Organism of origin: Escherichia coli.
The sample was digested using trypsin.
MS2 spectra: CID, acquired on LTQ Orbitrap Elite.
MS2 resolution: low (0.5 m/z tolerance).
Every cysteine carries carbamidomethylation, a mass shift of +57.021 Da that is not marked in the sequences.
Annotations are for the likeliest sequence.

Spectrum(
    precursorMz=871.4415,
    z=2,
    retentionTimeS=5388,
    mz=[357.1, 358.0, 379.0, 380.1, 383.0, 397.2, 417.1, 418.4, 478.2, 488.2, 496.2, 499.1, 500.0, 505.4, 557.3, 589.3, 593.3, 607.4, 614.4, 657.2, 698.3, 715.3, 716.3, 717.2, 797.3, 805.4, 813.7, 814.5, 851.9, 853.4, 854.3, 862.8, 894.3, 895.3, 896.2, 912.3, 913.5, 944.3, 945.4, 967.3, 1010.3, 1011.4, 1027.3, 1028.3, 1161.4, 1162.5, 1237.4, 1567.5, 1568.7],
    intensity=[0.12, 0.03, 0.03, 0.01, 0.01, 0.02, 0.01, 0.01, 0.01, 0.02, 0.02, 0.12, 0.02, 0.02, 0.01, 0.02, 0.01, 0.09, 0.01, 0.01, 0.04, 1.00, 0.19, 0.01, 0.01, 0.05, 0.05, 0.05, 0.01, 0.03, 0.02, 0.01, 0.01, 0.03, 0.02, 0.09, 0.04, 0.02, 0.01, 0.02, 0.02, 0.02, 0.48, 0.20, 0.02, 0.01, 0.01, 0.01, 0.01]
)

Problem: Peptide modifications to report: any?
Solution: No, there is none to report.

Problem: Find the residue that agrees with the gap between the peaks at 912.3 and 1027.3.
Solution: The spacing comes out at 115.0. That corresponds to aspartate (D), residue mass 115.0.

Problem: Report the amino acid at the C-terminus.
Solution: R (arginine).

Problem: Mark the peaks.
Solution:
y6: 715.3
y10++: 607.4
y14++: 813.7
b8: 912.3
b9: 1027.3
b11: 1237.4
y6-NH3: 698.3
b8-NH3: 895.3
y6 13C: 716.3
b8-NH3 13C: 896.2
b8 13C: 913.5
b9 13C: 1028.3

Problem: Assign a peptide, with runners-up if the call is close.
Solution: DQGIDLRNDPLAMQR (confidence 0.99)

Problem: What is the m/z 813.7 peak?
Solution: m/z 813.7 corresponds to y14++, i.e. the last 14 residues (QGIDLRNDPLAMQR), charge 2+.